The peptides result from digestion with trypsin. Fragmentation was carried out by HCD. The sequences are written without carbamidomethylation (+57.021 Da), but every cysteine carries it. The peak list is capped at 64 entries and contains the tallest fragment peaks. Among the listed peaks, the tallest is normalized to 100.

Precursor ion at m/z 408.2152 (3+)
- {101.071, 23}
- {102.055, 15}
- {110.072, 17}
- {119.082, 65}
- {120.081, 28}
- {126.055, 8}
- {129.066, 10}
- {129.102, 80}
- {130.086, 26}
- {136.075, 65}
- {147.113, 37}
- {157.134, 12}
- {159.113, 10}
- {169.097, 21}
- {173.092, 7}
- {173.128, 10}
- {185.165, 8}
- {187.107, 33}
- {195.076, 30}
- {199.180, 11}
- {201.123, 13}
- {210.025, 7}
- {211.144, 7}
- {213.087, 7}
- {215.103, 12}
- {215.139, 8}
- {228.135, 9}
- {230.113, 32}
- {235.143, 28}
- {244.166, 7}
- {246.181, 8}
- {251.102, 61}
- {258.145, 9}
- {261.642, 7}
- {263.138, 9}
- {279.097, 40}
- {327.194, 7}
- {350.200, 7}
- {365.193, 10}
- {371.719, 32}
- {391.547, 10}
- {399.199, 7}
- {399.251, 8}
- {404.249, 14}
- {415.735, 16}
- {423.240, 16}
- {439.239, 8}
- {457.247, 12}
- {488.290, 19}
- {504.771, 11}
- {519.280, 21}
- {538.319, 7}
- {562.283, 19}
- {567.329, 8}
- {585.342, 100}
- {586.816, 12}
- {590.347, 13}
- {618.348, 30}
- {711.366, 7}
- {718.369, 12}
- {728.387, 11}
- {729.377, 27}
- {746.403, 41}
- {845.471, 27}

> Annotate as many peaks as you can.
y1 +K 147.113, y3 +KE 404.249, y4 +D 519.280, y5 +V 618.348, y6 +Q 746.403, y7 +V 845.471, y7^2 423.240, y8^2 +Y 504.771, y9^2 +D 562.283, b2 +VD 215.103, y1-H2O 129.102, y1-NH3 130.086, y2-H2O 258.145, y6-H2O 728.387, y6-NH3 729.377, y6-NH3^2 365.193, a2 187.107, imm(Q) 101.071, imm(E) 102.055, imm(Y) 136.075

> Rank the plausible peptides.
* VDYVQVDKEK, 99%

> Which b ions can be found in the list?
b2.

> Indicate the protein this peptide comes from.
GRB2-associated-binding protein 2 (GAB2, Q9UQC2), residues 641 to 650.

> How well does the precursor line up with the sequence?
The calculated m/z is 408.2153, so the error is -0.3 ppm.